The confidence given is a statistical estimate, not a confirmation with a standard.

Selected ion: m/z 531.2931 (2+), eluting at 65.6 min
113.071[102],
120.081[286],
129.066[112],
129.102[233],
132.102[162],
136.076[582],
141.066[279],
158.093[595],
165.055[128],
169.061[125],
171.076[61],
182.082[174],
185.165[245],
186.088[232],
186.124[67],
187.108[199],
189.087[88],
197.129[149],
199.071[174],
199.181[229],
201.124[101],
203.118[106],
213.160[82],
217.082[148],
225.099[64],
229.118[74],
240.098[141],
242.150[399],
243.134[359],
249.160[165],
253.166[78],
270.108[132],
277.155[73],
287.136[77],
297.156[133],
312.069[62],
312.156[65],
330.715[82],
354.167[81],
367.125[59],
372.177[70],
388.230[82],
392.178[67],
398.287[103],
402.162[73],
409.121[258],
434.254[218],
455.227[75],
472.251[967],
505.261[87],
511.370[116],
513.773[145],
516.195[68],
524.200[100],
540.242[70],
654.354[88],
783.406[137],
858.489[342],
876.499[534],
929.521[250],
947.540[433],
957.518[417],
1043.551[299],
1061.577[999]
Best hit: NATDLLRKM (very strong, 99%)
Calculated monoisotopic mass: 1060.5699 Da; Precursor mass error: +1.6 ppm; Intensity explained: 35%; Cleavages seen: 5 of 8; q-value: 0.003; From protein: RNA-binding protein 45 (RBM45, Q8IUH3); Location: 327-335; Precursor neutral mass: 1060.572 Da; Residues whose order the peaks leave open: R7-M9
Explained peaks: 434.25 is y3, 330.72 is y5²⁺, 388.23 is y6²⁺, 876.50 is y7, 947.54 is y8, 186.09 is b2, 287.14 is b3, 402.16 is b4, 858.49 is y7-H2O, 929.52 is y8-H2O, 169.06 is b2-NH3, 270.11 is b3-NH3, 158.09 is a2, 1061.58 is p, 398.29 is internal-LRK, 511.37 is internal-LLRK

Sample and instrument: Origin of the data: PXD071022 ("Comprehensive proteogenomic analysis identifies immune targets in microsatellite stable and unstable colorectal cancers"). This one is from Homo sapiens. Sample conditions: material: primary tumor tissue (colon); clinical group: colorectal adenocarcinoma; extract: HLA class I peptides (W6/32 immunoprecipitation). Sample preparation did not include digestion with a protease. Data acquired on Orbitrap Ascend.